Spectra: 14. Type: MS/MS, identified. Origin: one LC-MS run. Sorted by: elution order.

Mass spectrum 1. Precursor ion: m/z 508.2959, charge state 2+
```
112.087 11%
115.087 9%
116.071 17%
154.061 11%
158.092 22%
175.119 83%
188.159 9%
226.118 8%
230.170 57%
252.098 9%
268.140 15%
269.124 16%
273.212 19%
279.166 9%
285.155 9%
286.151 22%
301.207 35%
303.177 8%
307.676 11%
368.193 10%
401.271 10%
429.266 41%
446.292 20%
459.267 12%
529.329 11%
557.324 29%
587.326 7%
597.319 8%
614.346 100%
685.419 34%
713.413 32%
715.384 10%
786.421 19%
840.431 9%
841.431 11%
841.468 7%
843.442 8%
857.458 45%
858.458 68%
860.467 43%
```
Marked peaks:
y1+	175.119
y2+	303.177
y4+	459.267
y5+	587.326
y6+	715.384
b1+	301.207
b2+	429.266
b3+	557.324
b4+	614.346
b5+	713.413
b6+	841.468
y1-NH3+	158.092
y2-NH3+	286.151
b4-NH3+	597.319
a1+	273.212
a2+	401.271
a3+	529.329
a5+	685.419
QGV internal	285.155
imm(R-NH3)	112.087
intact tag	230.170
Rank 1: [TMT6plex]-AQQGVQR
Posterior probability: 0.99
Backbone bonds with an ion: 6 of 6; Observed mass: 1014.577 Da

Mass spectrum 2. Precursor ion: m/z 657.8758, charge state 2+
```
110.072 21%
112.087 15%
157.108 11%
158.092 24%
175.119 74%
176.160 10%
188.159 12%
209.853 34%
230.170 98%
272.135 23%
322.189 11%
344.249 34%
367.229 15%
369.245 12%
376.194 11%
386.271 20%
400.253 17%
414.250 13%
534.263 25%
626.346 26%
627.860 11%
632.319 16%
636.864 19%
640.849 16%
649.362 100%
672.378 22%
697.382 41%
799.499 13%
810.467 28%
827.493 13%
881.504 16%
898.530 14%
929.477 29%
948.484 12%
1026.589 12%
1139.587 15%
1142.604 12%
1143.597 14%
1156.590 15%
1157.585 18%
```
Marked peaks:
y1+	175.119
y6+	672.378
y8+	929.477
b1+	386.271
b5+	827.493
b5++	414.250
b6+	898.530
b7+	1026.589
y1-H2O+	157.108
y1-NH3+	158.092
y2-NH3+	272.135
b3-NH3+	626.346
b4-NH3+	697.382
b5-NH3+	810.467
b6-NH3+	881.504
a5+	799.499
precursor-NH3++	649.362
imm(R-NH3)	112.087
intact tag	230.170
Rank 1: [TMT6plex]-RQEAIAQNR
Posterior probability: 0.99
Backbone bonds with an ion: 6 of 8; Observed mass: 1313.737 Da

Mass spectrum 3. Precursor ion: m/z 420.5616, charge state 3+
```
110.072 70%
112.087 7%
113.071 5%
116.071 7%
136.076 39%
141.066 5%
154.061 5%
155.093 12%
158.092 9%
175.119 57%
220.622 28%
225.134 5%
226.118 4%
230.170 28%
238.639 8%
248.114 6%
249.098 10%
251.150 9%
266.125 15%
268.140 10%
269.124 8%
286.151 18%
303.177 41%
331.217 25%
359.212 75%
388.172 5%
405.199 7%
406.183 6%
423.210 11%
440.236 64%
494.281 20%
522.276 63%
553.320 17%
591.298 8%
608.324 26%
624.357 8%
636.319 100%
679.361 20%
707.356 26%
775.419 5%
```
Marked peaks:
y1+	175.119
y2+	303.177
y3+	440.236
y3++	220.622
y4+	553.320
y5+	624.357
b1+	359.212
b2+	522.276
b3+	636.319
b4+	707.356
y1-NH3+	158.092
y2-NH3+	286.151
y3-NH3+	423.210
a1+	331.217
a2+	494.281
a3+	608.324
a4+	679.361
LH internal	251.150
HQ internal	266.125
imm(H)	110.072
imm(R-NH3)	112.087
imm(Y)	136.076
intact tag	230.170
Rank 1: [TMT6plex]-EYNALHQR
Posterior probability: 0.99
Backbone bonds with an ion: 7 of 7; Observed mass: 1258.663 Da

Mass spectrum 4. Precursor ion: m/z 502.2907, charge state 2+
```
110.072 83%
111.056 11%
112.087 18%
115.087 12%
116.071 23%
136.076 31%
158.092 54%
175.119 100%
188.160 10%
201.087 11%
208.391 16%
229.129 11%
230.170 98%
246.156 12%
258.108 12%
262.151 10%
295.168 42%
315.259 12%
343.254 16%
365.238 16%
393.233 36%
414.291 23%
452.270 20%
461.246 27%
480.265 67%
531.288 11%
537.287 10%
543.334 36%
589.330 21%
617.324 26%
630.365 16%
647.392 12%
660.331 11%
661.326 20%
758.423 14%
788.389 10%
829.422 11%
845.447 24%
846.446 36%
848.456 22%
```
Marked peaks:
y1+	175.119
y2+	246.156
y4+	461.246
y6+	661.326
b1+	343.254
b2+	414.291
b3+	543.334
b4+	630.365
b5+	758.423
y1-NH3+	158.092
y2-NH3+	229.129
a1+	315.259
imm(R-NH3)	112.087
intact tag	230.170
Rank 1: [TMT6plex]-LAESQAR
Posterior probability: 0.99
Backbone bonds with an ion: 6 of 6; Observed mass: 1002.567 Da

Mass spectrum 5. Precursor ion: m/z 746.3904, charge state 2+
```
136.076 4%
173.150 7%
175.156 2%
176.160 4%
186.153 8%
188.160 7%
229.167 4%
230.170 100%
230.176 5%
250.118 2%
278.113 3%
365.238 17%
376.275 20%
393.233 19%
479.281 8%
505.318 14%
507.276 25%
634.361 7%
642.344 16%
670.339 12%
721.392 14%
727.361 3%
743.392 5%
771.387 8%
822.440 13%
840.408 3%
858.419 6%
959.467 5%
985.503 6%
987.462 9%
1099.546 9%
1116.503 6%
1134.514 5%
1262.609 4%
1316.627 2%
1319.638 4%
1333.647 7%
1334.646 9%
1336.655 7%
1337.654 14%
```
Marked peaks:
y1+	376.275
y2+	505.318
y3+	634.361
y4+	721.392
y5+	822.440
y6+	985.503
y7+	1099.546
b1+	393.233
b2+	507.276
b3+	670.339
b4+	771.387
b5+	858.419
b6+	987.462
b7+	1116.503
b5-H2O+	840.408
a1+	365.238
a2+	479.281
a3+	642.344
a4+	743.392
a6+	959.467
NY-CO internal	250.118
NY internal	278.113
imm(Y)	136.076
intact tag	230.170
Rank 1: [TMT6plex]-YNYTSEEK[TMT6plex]
Posterior probability: 0.99
Backbone bonds with an ion: 7 of 7; Observed mass: 1490.766 Da

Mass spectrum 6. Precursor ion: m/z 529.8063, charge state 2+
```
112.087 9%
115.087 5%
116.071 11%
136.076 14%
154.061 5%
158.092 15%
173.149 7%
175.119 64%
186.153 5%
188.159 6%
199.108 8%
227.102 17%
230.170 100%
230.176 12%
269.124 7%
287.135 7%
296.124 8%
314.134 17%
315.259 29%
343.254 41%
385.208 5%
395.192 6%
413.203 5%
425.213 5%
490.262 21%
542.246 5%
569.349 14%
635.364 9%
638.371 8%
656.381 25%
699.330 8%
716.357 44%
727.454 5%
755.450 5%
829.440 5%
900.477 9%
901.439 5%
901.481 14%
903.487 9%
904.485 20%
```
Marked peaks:
y1+	175.119
y4+	490.262
y6+	716.357
b1+	343.254
b3+	569.349
b4+	656.381
b5+	755.450
y1-NH3+	158.092
y2-NH3+	287.135
y6-NH3+	699.330
b4-H2O+	638.371
a1+	315.259
a5+	727.454
PE-CO internal	199.108
PE internal	227.102
PES-H2O internal	296.124
PES internal	314.134
PESV internal	413.203
PESVE internal	542.246
imm(R-NH3)	112.087
intact tag	230.170
Rank 1: [TMT6plex]-LPESVER
Posterior probability: 0.99
Backbone bonds with an ion: 5 of 6; Observed mass: 1057.598 Da

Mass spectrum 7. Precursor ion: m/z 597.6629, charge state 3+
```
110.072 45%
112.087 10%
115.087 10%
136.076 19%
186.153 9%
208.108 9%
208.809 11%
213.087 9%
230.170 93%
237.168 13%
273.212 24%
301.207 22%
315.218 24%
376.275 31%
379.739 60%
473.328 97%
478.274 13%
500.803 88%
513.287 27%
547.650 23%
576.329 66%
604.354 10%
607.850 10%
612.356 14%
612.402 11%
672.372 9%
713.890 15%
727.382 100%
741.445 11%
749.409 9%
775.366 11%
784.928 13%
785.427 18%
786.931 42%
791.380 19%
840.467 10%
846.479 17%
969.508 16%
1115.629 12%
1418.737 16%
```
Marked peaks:
y1+	376.275
y2+	473.328
y2++	237.168
y3++	315.218
y4++	379.739
y6++	500.803
y7+	1115.629
y8++	607.850
y9++	672.372
b1+	301.207
b5+	791.380
y3-NH3+	612.402
y4-NH3+	741.445
b3-CH4SO+	513.287
b4-CH4SO+	612.356
b5-CH4SO+	727.382
b6-CH4SO+	840.467
b7-CH4SO+	969.508
a1+	273.212
precursor-CH4SO+++	576.329
imm(R-NH3)	112.087
intact tag	230.170
Rank 1: [TMT6plex]-AM[Oxidation]EVDIEERPK[TMT6plex]
Posterior probability: 0.99
Backbone bonds with an ion: 9 of 10; Observed mass: 1789.967 Da

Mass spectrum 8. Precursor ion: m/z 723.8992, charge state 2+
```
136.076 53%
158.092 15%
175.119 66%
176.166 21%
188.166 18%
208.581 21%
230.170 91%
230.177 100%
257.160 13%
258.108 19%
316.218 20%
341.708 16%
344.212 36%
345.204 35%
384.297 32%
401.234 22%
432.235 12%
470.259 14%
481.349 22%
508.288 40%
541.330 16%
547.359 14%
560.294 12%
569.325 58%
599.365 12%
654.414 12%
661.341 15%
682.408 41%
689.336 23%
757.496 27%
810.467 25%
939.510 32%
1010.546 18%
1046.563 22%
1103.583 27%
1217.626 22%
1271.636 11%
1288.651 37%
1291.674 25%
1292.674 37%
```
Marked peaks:
y1+	175.119
y4+	508.288
y9+	1046.563
y10+	1103.583
b1+	344.212
b2+	401.234
b4+	569.325
b5+	682.408
b6+	810.467
b7+	939.510
b8+	1010.546
y1-NH3+	158.092
y2-NH3+	257.160
a1+	316.218
a4+	541.330
a5+	654.414
QE internal	258.108
imm(Y)	136.076
intact tag	230.170
Rank 1: [TMT6plex]-NGPALQEAYVR
Posterior probability: 0.99
Backbone bonds with an ion: 8 of 10; Observed mass: 1445.784 Da

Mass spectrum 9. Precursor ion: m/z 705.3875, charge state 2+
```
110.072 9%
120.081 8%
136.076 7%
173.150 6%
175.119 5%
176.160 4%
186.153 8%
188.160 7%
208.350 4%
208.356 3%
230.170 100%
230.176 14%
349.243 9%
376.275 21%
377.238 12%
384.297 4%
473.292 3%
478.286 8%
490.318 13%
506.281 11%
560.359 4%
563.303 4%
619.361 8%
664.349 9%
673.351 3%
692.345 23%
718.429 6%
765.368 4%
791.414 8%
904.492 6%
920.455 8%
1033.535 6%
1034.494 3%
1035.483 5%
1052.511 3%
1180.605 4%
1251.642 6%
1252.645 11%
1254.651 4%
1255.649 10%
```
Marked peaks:
y1+	376.275
y2+	490.318
y3+	619.361
y4+	718.429
y6+	904.492
y7+	1033.535
b1+	377.238
b2+	506.281
b3+	563.303
b4+	692.345
b5+	791.414
b6+	920.455
b7+	1034.494
y2-NH3+	473.292
a1+	349.243
a2+	478.286
a4+	664.349
imm(F)	120.081
intact tag	230.170
Rank 1: [TMT6plex]-FEGEVENK[TMT6plex]
Posterior probability: 0.99
Backbone bonds with an ion: 7 of 7; Observed mass: 1408.760 Da

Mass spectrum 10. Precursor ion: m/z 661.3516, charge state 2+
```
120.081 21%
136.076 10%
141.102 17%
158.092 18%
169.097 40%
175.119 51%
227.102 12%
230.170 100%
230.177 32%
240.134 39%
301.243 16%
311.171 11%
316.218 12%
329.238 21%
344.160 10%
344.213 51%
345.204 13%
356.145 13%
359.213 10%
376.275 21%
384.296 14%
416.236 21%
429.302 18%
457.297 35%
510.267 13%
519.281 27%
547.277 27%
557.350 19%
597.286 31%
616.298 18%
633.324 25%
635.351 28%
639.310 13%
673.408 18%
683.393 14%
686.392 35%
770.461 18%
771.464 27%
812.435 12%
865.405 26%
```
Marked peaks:
y1+	175.119
y4+	510.267
y5+	639.310
y7+	865.405
b1+	344.213
b2+	457.297
b4+	683.393
b5+	812.435
y1-NH3+	158.092
a1+	316.218
a2+	429.302
PEE internal	356.145
imm(F)	120.081
intact tag	230.170
Rank 1: [TMT6plex]-NLPEETFSR
Posterior probability: 0.99
Backbone bonds with an ion: 5 of 8; Observed mass: 1320.689 Da

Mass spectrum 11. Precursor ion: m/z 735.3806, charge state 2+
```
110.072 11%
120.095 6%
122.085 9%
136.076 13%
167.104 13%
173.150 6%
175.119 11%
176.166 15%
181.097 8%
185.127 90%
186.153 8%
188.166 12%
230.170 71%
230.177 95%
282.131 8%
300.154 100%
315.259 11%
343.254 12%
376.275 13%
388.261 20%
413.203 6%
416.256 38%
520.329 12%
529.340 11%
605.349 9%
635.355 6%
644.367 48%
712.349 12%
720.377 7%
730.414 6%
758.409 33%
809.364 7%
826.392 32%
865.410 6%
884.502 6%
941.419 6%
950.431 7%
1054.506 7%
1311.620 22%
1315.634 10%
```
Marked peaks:
y1+	376.275
y3+	520.329
y4+	635.355
y6+	865.410
b1+	343.254
b3+	605.349
b4+	720.377
b6+	950.431
a1+	315.259
intact tag	230.170
Rank 1: [TMT6plex]-LFDDDDSGK[TMT6plex]
Posterior probability: 0.90
Backbone bonds with an ion: 6 of 8; Observed mass: 1468.747 Da

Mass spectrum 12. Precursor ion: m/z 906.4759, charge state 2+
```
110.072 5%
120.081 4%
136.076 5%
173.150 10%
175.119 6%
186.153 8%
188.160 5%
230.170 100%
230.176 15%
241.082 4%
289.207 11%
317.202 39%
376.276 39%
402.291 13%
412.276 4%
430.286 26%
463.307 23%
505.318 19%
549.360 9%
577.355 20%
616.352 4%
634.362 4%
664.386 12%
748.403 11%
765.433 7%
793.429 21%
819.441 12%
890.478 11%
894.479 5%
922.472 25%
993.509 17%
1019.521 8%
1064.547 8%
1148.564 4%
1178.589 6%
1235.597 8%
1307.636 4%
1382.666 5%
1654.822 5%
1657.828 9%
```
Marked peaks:
y1+	376.276
y2+	505.318
y3+	634.362
y4+	748.403
y5+	819.441
y6+	890.478
y7+	1019.521
y8+	1148.564
y9+	1235.597
y10+	1382.666
b1+	317.202
b2+	430.286
b3+	577.355
b4+	664.386
b5+	793.429
b6+	922.472
b7+	993.509
b8+	1064.547
b9+	1178.589
b10+	1307.636
y3-H2O+	616.352
b2-H2O+	412.276
a1+	289.207
a2+	402.291
a3+	549.360
a5+	765.433
a6+	894.479
imm(F)	120.081
intact tag	230.170
Rank 1: [TMT6plex]-SLFSEEAANEEK[TMT6plex]
Posterior probability: 0.99
Backbone bonds with an ion: 11 of 11; Observed mass: 1810.937 Da

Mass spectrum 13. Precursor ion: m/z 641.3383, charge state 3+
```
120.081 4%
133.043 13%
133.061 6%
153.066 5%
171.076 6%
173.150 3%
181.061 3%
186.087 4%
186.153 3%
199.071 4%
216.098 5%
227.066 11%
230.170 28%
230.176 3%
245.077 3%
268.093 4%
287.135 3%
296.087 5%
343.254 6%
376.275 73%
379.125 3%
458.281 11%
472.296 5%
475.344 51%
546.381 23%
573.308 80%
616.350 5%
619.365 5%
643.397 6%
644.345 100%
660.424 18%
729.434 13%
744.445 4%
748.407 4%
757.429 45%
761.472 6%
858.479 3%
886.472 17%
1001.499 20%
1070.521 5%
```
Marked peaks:
y1+	376.275
y2+	475.344
y3+	546.381
y4+	660.424
y5+	761.472
b1+	343.254
b2+	458.281
b3+	573.308
b4+	644.345
b5+	757.429
b6+	886.472
b7+	1001.499
y4-NH3+	643.397
y5-NH3+	744.445
a4+	616.350
a5+	729.434
a6+	858.479
NA internal	186.087
TN internal	216.098
ED-H2O internal	227.066
ED internal	245.077
TNA internal	287.135
imm(C(cam))	133.043
intact tag	230.170
Rank 1: [TMT6plex]-LDDAIEDC[Carbamidomethyl]TNAVK[TMT6plex]
Posterior probability: 0.99
Backbone bonds with an ion: 12 of 12; Observed mass: 1920.993 Da

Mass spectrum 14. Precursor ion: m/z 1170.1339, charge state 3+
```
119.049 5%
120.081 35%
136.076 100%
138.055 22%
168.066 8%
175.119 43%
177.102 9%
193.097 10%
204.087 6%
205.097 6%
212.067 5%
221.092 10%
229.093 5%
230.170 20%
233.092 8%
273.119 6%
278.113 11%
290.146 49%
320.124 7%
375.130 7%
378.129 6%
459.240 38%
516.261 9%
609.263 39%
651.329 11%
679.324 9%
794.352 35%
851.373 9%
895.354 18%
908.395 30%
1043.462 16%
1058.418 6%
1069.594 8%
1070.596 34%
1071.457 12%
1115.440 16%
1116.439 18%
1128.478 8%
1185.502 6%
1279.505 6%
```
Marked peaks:
y1+	175.119
y2+	290.146
y5+	609.263
y8+	895.354
y9+	1058.418
y10+	1115.440
b3+	459.240
b4+	516.261
b5+	679.324
b6+	794.352
b7+	851.373
b8+	908.395
b9+	1071.457
b10+	1128.478
b11+	1185.502
y2-NH3+	273.119
a5+	651.329
a9+	1043.462
GF-CO internal	177.102
GY-CO internal	193.097
GF internal	205.097
GY internal	221.092
NN internal	229.093
YN internal	278.113
GFD internal	320.124
FDD internal	378.129
imm(F)	120.081
imm(Y)	136.076
intact tag	230.170
y10+ isotope	1116.439
Rank 1: [TMT6plex]-GGDGYDGGYGGFDDYGGYNNYGYGNDGFDDR
Posterior probability: 0.99
Backbone bonds with an ion: 15 of 30; Observed mass: 3507.380 Da

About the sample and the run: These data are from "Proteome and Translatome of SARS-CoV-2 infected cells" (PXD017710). The origin of the sample is Homo sapiens. The sample: run type: fraction series; material: cells; fraction: 2. The enzyme used for digestion was trypsin. Mass spectrometer: Q Exactive HF. Fragmentation method: HCD.